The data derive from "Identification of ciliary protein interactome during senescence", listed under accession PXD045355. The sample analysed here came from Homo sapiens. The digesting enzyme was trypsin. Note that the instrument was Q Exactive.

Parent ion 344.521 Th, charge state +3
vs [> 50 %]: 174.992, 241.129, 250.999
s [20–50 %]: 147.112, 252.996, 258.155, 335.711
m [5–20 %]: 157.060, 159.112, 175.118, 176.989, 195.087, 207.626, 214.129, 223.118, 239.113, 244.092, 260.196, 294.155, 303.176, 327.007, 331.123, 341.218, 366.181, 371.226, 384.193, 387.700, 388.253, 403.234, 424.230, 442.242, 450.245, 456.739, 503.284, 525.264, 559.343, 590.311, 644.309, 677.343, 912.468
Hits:
#1 TRPSSDQLK | 99%
Elemental formula: C42H74N14O16
Matched intensity: 34%
Source protein: Spartin (SPART, Q8N0X7)
Location: 354-362
Taxon: Homo sapiens
Residues the ladder does not order: T1-R2
Fragment annotation:
147.11,y1
241.13,b2-NH3
258.16,b2
260.20,y2
331.12,internal-SDQ
371.23,y3-NH3
387.70,y7 2+
388.25,y3
424.23,b4-H2O
442.24,b4
503.28,y4
590.31,y5
677.34,y6